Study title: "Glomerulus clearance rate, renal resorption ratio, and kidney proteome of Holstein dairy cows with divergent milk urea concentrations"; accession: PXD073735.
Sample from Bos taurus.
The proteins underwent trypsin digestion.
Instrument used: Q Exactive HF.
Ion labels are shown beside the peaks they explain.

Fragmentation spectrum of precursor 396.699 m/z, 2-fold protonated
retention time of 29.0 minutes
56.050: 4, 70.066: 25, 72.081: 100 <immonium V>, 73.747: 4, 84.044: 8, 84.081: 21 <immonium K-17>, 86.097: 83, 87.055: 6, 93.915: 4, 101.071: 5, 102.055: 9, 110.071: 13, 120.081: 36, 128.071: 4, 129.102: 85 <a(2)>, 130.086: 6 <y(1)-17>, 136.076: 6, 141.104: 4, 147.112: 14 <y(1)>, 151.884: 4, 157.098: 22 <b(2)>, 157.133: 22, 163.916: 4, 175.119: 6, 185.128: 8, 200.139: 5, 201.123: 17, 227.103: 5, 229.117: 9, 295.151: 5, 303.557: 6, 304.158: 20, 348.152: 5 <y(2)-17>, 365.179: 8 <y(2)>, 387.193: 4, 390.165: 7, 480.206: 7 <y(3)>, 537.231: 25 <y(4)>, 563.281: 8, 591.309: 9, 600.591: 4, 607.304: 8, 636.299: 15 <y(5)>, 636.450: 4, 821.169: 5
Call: GVVGDW(+31.99)K (prob. 0.90)
Modified residues: dioxidation on W6
Elemental formula: C35H53N9O12
Calculated monoisotopic mass: 791.3814 Da
Taxon: Bos taurus
Neutral mass: 791.383 Da
Order taken from the database: G1-V2